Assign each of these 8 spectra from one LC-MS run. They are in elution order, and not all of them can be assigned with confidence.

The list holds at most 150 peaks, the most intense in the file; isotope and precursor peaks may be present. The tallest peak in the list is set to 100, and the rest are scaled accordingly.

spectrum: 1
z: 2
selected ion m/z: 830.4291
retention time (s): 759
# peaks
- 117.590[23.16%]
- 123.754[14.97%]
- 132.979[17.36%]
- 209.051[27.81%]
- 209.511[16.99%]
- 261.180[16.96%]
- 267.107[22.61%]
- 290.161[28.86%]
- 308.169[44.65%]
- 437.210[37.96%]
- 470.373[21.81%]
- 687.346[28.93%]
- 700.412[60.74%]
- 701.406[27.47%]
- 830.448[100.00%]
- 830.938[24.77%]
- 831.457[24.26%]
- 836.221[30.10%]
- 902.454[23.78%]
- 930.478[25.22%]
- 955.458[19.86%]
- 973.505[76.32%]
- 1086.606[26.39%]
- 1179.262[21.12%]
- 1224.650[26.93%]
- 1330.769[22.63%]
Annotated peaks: 267.11 = int(HE); 290.16 = b3-H2O; 308.17 = b3; 437.21 = b4; 687.35 = b6; 700.41 = y7; 902.45 = y9; 973.51 = y10; 1086.61 = y11
Rank 1: GLHEHLASN(deam)GTKPAAR 90%
Share of listed intensity explained: 43%

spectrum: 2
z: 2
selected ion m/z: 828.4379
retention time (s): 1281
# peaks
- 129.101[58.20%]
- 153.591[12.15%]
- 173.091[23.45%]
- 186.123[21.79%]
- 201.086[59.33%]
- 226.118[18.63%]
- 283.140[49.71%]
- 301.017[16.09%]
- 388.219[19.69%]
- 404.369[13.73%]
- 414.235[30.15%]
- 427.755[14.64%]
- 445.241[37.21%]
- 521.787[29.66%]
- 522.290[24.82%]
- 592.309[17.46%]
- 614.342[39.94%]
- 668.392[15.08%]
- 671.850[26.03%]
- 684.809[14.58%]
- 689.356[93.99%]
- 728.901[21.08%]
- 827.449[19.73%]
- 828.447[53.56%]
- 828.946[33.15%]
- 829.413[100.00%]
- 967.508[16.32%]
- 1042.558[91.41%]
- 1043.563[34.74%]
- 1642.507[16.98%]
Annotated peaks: 129.10 = y1-H2O; 173.09 = a2; 186.12 = y2-H2O; 201.09 = b2; 226.12 = int(PQ); 388.22 = y4; 414.24 = int(LN(deam)GK); 445.24 = y5; 521.79 = y10++; 522.29 = y10++ isotope; 592.31 = y6; 614.34 = y12++; 671.85 = y13++; 689.36 = y7; 967.51 = b9; 1042.56 = y10; 1043.56 = y10 isotope
Rank 1: AELN(deam)GKPQKPFGPSGK 90%
Share of listed intensity explained: 63%

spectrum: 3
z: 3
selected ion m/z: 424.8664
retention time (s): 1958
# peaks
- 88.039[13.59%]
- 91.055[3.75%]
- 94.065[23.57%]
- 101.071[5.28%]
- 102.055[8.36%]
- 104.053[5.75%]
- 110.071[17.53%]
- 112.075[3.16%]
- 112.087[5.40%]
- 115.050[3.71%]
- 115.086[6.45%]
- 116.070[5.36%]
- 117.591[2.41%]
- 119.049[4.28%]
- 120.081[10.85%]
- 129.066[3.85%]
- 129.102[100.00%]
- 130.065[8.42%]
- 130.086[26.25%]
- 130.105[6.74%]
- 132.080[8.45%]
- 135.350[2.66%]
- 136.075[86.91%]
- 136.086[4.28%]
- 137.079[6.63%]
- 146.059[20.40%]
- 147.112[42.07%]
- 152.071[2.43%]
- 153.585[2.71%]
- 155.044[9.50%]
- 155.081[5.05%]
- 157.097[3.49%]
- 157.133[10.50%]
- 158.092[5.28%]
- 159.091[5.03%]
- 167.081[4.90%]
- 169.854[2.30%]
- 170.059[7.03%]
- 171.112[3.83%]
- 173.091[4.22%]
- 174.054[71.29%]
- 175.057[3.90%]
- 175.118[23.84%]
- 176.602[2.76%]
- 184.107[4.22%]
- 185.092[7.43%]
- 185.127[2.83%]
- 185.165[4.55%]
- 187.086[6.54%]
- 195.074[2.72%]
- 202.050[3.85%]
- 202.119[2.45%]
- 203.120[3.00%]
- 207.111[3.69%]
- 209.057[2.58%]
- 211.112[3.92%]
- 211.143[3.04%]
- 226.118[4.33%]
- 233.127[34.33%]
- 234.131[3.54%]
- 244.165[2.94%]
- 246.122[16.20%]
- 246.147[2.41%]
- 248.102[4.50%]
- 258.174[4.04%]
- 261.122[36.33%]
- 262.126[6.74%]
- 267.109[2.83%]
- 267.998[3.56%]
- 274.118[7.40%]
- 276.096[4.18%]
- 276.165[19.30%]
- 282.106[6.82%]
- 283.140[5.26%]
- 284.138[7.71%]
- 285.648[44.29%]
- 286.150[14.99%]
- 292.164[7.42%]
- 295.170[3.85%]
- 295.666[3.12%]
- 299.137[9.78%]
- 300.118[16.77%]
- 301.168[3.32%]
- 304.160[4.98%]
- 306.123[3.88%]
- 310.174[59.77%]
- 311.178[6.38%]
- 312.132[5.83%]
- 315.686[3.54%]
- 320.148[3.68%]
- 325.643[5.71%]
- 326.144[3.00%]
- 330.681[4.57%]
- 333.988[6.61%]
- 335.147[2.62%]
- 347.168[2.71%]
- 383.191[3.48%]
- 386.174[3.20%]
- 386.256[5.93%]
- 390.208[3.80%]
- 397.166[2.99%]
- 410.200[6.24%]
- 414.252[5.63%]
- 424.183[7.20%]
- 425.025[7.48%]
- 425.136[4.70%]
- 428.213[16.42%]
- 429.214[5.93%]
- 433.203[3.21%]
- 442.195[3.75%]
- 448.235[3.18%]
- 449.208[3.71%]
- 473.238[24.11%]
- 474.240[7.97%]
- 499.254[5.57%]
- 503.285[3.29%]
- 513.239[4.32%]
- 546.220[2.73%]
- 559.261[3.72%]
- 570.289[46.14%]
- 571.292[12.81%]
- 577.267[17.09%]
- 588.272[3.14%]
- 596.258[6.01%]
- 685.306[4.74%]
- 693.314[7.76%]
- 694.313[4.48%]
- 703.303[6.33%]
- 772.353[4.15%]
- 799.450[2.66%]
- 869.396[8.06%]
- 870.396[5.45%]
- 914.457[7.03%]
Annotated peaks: 88.04 = immonium D; 129.10 = y1-H2O; 130.09 = y1-NH3; 130.11 = y1-H2O isotope; 136.08 = immonium Y; 137.08 = immonium Y isotope; 147.11 = y1; 159.09 = immonium W; 248.10 = a2; 276.10 = b2; 282.11 = int(PSD-H2O); 285.65 = y4++; 286.15 = y4++ isotope; 292.16 = y2-H2O; 300.12 = int(PSD); 310.17 = y2; 311.18 = y2 isotope; 386.17 = b3-H2O; 424.18 = int(PYY); 428.21 = int(KPSD); 429.21 = int(KPSD) isotope; 473.24 = y3; 474.24 = y3 isotope; 499.25 = y8++; 570.29 = y4; 571.29 = y4 isotope; 588.27 = b5; 685.31 = y5; 703.30 = b6; 772.35 = y6; 869.40 = y7; 870.40 = y7 isotope
Rank 1: GW(diox)KPSDPYYK 90%
Share of listed intensity explained: 47%

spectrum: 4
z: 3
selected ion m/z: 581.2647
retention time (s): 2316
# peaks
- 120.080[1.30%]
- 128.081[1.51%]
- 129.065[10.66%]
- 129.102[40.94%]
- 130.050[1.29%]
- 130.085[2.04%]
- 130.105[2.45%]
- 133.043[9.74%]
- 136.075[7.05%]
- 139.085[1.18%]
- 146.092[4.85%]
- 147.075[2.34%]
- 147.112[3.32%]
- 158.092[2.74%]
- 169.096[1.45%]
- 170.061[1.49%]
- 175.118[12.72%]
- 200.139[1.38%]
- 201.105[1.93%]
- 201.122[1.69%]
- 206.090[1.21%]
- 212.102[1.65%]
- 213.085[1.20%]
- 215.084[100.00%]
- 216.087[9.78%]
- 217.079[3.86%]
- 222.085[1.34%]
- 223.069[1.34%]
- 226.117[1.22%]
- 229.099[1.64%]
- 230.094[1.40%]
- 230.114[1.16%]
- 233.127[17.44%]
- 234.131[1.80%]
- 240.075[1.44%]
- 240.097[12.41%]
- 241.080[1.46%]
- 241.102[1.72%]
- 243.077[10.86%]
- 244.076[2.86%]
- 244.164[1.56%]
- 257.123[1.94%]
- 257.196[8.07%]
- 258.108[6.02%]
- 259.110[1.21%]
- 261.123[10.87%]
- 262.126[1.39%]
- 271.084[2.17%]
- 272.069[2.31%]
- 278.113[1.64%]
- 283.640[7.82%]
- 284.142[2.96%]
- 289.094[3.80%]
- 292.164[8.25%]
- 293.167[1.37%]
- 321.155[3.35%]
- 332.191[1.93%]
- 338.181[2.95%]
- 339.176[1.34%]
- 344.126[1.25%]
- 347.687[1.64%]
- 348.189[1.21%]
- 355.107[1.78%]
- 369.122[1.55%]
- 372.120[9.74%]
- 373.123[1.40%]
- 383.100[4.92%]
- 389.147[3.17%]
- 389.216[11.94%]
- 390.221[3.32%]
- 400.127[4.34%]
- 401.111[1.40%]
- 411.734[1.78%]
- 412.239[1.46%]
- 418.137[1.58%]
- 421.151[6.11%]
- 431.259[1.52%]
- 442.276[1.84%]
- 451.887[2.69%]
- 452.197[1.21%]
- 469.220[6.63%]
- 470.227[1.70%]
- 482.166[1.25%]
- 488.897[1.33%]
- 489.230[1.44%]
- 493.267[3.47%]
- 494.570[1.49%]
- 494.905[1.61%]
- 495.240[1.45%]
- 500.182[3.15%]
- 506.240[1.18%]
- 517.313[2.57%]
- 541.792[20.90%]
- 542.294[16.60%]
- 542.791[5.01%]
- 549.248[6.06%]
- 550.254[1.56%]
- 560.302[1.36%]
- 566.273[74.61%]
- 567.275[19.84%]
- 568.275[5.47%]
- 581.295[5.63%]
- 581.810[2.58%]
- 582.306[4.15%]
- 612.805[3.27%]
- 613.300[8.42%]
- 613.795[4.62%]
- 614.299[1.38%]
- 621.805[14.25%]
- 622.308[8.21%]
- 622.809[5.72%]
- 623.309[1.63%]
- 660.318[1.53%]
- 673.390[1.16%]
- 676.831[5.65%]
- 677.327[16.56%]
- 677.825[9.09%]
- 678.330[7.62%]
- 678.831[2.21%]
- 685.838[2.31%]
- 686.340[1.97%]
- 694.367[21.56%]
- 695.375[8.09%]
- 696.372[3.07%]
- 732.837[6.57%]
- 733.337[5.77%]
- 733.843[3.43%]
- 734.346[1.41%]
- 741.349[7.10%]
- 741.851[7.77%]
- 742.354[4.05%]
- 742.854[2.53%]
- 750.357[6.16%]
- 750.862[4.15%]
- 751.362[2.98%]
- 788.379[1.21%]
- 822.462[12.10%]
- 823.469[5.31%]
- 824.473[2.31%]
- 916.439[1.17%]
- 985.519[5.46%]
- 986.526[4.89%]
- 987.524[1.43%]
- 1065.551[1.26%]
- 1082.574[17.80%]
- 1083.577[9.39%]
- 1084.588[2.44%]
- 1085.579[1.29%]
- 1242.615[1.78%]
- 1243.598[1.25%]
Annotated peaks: 133.04 = immonium C(cam); 136.08 = immonium Y; 158.09 = y1-NH3; 175.12 = y1; 201.11 = int(PM-CO); 215.08 = a2; 216.09 = a2 isotope; 229.10 = int(PM); 230.11 = int(EQ-CO); 233.13 = int(PY-CO); 234.13 = int(PY-CO) isotope; 240.10 = int(EQ-H2O); 241.10 = int(EQ-H2O) isotope; 243.08 = b2; 257.20 = int(KK); 258.11 = int(EQ); 259.11 = int(EQ) isotope; 261.12 = int(PY); 262.13 = int(PY) isotope; 283.64 = y4++; 284.14 = y4++ isotope; 289.09 = int(QC(cam)); 292.16 = int(YK); 293.17 = int(YK) isotope; 321.16 = y2-NH3; 338.18 = y2; 339.18 = y5-NH3++; 344.13 = a3; 347.69 = y5++; 348.19 = y5++ isotope; 372.12 = b3; 373.12 = b3 isotope; 389.22 = int(PYK); 390.22 = int(PYK) isotope; 400.13 = int(EQC(cam)-H2O); 411.73 = y6++; 412.24 = y6++ isotope; 418.14 = int(EQC(cam)); 421.15 = int(C(cam)PY); 452.20 = y3-NH3; 469.22 = y3; 470.23 = y3 isotope; 482.17 = b4-H2O; 493.27 = y7++; 500.18 = b4; 517.31 = int(PYKK); 541.79 = y8++; 542.29 = y8++ isotope; 542.79 = y8++ 2nd isotope; 549.25 = y4-NH3; 550.25 = y4-NH3 isotope; 566.27 = y4; 567.28 = y4 isotope; 568.28 = y4 2nd isotope; 621.81 = y9++; 622.31 = y9++ isotope; 622.81 = y9++ 2nd isotope; 623.31 = y9++ 3rd isotope; 677.33 = y10-NH3++; 677.83 = y10-NH3++ isotope; 678.33 = y10-NH3++ 2nd isotope; 678.83 = y10-NH3++ 3rd isotope; 685.84 = y10++; 686.34 = y10++ isotope; 694.37 = y5; 695.38 = y5 isotope; 696.37 = y5 2nd isotope; 741.35 = y11-H2O++; 741.85 = y11-H2O++ isotope; 742.35 = y11-H2O++ 2nd isotope; 742.85 = y11-H2O++ 3rd isotope; 750.36 = y11++; 750.86 = y11++ isotope; 751.36 = y11++ 2nd isotope; 822.46 = y6; 823.47 = y6 isotope; 824.47 = y6 2nd isotope; 985.52 = y7; 986.53 = y7 isotope; 987.52 = y7 2nd isotope; 1065.55 = y8-NH3; 1082.57 = y8; 1083.58 = y8 isotope; 1084.59 = y8 2nd isotope; 1242.62 = y9
Rank 1: C(pyrocam)VEQC(cam)PYKKPMYR 75%

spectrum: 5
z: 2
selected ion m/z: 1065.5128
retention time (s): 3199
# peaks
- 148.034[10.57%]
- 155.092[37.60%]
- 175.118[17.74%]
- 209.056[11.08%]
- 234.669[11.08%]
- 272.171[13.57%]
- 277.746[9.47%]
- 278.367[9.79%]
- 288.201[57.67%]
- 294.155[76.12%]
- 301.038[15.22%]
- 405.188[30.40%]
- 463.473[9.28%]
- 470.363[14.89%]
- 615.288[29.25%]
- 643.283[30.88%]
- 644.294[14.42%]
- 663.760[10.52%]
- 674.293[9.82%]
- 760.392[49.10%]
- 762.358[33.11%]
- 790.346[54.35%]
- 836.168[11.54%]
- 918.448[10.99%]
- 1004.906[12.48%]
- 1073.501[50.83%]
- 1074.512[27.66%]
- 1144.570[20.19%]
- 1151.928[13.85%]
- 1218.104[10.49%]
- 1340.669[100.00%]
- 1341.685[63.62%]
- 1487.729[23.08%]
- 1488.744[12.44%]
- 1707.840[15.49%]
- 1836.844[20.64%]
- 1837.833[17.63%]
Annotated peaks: 175.12 = y1; 288.20 = y2; 294.16 = b2; 405.19 = b3-H2O; 615.29 = a5; 643.28 = b5; 760.39 = y6; 762.36 = a6; 790.35 = b6; 1073.50 = y9; 1074.51 = y9 isotope; 1144.57 = y10; 1340.67 = y12; 1487.73 = y13; 1488.74 = y13 isotope; 1707.84 = y15; 1836.84 = y16; 1837.83 = y16 isotope
Rank 1: HK(fo)EGYFPVAPTDTQQDIR 75%; (fo)-HKEGYFPVAPTDTQQDIR 10%

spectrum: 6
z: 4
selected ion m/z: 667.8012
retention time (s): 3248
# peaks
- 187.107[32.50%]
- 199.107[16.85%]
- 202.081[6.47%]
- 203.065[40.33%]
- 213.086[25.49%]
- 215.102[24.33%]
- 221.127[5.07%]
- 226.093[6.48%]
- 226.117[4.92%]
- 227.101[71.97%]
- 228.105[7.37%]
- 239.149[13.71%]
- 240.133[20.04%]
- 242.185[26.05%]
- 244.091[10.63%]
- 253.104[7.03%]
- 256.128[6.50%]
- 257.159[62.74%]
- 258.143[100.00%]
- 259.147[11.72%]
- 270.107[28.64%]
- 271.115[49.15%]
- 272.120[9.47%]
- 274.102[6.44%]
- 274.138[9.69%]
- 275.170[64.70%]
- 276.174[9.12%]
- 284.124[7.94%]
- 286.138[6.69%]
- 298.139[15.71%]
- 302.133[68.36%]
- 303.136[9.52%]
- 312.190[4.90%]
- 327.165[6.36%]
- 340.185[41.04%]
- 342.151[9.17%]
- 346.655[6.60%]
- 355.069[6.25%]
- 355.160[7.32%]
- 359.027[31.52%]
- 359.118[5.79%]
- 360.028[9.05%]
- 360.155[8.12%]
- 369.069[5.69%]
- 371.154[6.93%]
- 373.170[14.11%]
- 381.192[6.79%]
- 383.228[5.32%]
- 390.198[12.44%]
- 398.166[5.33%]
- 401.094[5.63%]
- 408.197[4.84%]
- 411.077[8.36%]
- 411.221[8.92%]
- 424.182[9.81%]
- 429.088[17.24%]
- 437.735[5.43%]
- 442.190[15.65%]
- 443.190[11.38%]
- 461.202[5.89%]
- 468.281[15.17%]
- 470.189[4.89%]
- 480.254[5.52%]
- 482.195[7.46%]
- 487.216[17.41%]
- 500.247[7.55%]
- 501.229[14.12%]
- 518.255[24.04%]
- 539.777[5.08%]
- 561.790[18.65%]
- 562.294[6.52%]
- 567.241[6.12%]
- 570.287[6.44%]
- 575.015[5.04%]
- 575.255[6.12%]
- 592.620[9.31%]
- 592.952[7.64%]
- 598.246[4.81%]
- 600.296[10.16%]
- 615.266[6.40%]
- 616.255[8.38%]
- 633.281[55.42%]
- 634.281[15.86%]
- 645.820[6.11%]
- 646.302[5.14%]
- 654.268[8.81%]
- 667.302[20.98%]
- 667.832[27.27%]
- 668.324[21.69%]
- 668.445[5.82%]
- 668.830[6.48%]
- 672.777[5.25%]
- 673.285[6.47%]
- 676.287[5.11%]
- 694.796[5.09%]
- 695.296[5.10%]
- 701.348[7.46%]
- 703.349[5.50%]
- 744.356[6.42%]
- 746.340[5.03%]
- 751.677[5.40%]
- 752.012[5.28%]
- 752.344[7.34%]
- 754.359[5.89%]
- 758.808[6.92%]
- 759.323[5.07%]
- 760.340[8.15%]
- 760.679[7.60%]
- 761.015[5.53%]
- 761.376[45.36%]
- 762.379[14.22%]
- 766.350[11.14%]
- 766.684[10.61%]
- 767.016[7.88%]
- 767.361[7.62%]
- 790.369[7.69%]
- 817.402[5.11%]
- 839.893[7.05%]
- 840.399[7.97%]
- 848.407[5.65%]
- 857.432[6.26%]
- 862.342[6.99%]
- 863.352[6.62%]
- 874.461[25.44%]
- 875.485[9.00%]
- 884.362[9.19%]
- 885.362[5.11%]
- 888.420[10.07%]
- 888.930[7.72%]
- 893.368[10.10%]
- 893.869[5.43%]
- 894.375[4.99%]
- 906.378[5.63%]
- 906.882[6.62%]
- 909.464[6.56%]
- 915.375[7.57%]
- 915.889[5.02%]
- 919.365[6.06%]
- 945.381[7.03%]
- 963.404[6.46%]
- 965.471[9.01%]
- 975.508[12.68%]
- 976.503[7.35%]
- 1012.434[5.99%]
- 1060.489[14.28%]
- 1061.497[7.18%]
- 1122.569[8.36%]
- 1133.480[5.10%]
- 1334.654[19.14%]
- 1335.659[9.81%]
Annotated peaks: 187.11 = int(DV-CO); 203.07 = b2; 213.09 = int(PD); 215.10 = int(DV); 242.19 = int(IK); 244.09 = int(DQ); 257.16 = y2-H2O; 258.14 = y2-NH3; 259.15 = y2-NH3 isotope; 270.11 = int(PGD); 274.10 = int(GDT); 274.14 = a3; 275.17 = y2; 276.17 = y2 isotope; 284.12 = b3-H2O; 286.14 = int(DVA); 302.13 = b3; 303.14 = b3 isotope; 355.16 = b4-H2O; 359.12 = int(DQD); 360.16 = int(PDF); 371.15 = int(PGDT); 373.17 = b4; 381.19 = y6++; 390.20 = y3; 437.74 = y7++; 442.19 = int(PGDTA); 461.20 = int(PDFT); 487.22 = int(KDQD); 500.25 = y4-H2O; 501.23 = y4-NH3; 518.26 = y4; 561.79 = y9++; 562.29 = y9++ isotope; 592.62 = y16+++; 592.95 = y16+++ isotope; 615.27 = y5-H2O; 616.26 = y5-NH3; 633.28 = y5; 634.28 = y5 isotope; 703.35 = y12++; 744.36 = y6-NH3; 760.34 = b21+++; 760.68 = b21+++ isotope; 761.02 = b21+++ 2nd isotope; 761.38 = y6; 762.38 = y6 isotope; 839.89 = y15++; 840.40 = y15++ isotope; 857.43 = y7-NH3; 874.46 = y7; 888.42 = y16++; 888.93 = y16++ isotope; 975.51 = y8; 976.50 = y8 isotope; 1122.57 = y9; 1334.65 = y11; 1335.66 = y11 isotope
Rank 1: SDVAPEIKPGDTAPDFTLKDQDQK and an iron(III) ion in place of three protons (+52.911 Da), position not fixed by the fragments 90%

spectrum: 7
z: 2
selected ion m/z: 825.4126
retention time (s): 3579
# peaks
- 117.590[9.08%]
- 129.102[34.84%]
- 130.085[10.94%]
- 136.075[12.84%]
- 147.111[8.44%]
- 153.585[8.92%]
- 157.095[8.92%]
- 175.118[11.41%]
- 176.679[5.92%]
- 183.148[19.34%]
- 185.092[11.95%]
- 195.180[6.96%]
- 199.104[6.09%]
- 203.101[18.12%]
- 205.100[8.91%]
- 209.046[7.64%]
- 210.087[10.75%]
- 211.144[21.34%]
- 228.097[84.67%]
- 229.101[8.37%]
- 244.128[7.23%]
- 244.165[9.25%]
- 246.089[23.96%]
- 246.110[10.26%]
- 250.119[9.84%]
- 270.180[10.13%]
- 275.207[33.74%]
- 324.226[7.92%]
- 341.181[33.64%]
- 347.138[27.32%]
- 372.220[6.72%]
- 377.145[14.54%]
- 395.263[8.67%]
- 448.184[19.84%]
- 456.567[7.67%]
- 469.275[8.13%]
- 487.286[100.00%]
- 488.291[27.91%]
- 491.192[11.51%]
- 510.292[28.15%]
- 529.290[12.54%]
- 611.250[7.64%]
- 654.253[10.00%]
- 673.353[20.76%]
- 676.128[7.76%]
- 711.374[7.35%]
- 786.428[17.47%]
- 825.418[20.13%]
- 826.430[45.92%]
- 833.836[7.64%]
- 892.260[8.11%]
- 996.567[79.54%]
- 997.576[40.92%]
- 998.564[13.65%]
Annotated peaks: 129.10 = y1-H2O; 130.09 = y1-NH3; 136.08 = immonium Y; 147.11 = y1; 183.15 = int(PI-CO); 211.14 = int(PI); 228.10 = b2-H2O; 229.10 = b2-H2O isotope; 244.13 = int(DK); 246.09 = int(MN); 246.11 = b2; 275.21 = y2; 324.23 = int(PII); 341.18 = int(PDK); 347.14 = int(TMN); 372.22 = y3-H2O; 377.15 = b3; 395.26 = int(PIIA); 469.28 = y4-H2O; 487.29 = y4; 488.29 = y4 isotope; 491.19 = b4; 510.29 = int(PIIAD); 654.25 = b5; 673.35 = y6; 786.43 = y7; 996.57 = y9; 997.58 = y9 isotope
Rank 1: (carb)-TTMNYPIIADPDKK 85%
Share of listed intensity explained: 70%

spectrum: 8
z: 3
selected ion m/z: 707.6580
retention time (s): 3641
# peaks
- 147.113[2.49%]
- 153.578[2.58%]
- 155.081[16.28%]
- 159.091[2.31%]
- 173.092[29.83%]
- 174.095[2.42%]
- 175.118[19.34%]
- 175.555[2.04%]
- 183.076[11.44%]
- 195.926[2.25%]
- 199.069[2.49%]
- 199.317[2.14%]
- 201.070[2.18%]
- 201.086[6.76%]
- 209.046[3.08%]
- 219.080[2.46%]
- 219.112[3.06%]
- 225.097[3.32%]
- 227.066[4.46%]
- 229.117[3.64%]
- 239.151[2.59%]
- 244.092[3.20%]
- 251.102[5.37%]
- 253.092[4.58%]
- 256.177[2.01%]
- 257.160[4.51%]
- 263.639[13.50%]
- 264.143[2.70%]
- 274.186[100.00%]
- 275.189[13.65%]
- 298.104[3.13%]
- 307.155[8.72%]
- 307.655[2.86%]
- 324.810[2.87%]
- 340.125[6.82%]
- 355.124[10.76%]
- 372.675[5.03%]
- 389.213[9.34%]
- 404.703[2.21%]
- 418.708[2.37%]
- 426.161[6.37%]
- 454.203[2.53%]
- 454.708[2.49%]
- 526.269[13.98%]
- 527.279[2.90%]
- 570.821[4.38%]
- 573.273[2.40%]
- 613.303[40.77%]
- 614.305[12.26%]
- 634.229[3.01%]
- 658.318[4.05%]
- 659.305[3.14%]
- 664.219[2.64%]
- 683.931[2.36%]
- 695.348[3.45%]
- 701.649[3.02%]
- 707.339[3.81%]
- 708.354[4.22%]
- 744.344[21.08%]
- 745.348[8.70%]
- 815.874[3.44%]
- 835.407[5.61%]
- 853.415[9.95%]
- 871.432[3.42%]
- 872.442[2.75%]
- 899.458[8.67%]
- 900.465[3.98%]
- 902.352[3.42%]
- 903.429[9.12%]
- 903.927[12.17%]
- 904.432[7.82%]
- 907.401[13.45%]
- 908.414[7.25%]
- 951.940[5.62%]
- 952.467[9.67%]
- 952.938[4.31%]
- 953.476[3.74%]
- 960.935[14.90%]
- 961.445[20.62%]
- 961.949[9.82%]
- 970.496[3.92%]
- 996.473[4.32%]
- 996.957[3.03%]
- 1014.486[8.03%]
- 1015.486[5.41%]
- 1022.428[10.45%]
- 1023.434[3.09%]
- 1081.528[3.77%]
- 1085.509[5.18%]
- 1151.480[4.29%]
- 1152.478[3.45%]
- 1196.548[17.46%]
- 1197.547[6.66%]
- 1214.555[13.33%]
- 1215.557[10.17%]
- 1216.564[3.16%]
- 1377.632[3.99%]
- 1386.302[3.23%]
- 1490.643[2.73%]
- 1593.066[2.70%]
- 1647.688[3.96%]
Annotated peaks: 173.09 = a2; 174.10 = a2 isotope; 175.12 = y1; 183.08 = b2-H2O; 201.07 = int(MS-H2O); 201.09 = b2; 219.08 = int(MS); 225.10 = int(SH); 229.12 = int(VE); 244.09 = int(AN(deam)G); 253.09 = int(HD); 256.18 = y2-H2O; 257.16 = y2-NH3; 263.64 = y4++; 264.14 = y4++ isotope; 274.19 = y2; 275.19 = y2 isotope; 298.10 = b3-H2O; 307.16 = y5++; 307.66 = y5++ isotope; 340.13 = int(SHD); 355.12 = b4-H2O; 372.68 = y6++; 389.21 = y3; 426.16 = b5-H2O; 454.20 = y7++; 454.71 = y7++ isotope; 526.27 = y4; 613.30 = y5; 614.31 = y5 isotope; 695.35 = b7-H2O; 701.65 = parent-H2O+++; 744.34 = y6; 745.35 = y6 isotope; 853.42 = b9-H2O; 871.43 = b9; 872.44 = b9 isotope; 903.43 = y16++; 903.93 = y16++ isotope; 904.43 = y16++ 2nd isotope; 907.40 = y7; 951.94 = y17-H2O++; 952.47 = b10-H2O; 953.48 = b10-H2O isotope; 960.94 = y17++; 961.45 = y17++ isotope; 961.95 = y17++ 2nd isotope; 970.50 = b10; 996.47 = y18++; 1022.43 = y8; 1023.43 = y8 isotope; 1081.53 = b11-H2O; 1151.48 = y9; 1152.48 = y9 isotope; 1196.55 = b12-H2O; 1197.55 = b12-H2O isotope; 1214.56 = b12; 1215.56 = b12 isotope; 1216.56 = b12 2nd isotope; 1377.63 = b13; 1490.64 = b14-H2O
Rank 1: EAN(deam)GALRGTVEDYMSHDVR 90%
Share of listed intensity explained: 79%

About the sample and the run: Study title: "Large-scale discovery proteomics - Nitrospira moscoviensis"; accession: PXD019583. Material from Nitrospira moscoviensis was analysed. Recorded for this sample: run type: fraction series; strain: M-1; genome: NZ_CP011801.1; material: cells; medium: NOB mineral salts medium with nitrite; setting: membrane bioreactor, steady state; extract: soluble protein fraction, high pH reversed-phase fractionated; fraction: high pH fraction 3. Digest: trypsin. Acquired on Q Exactive.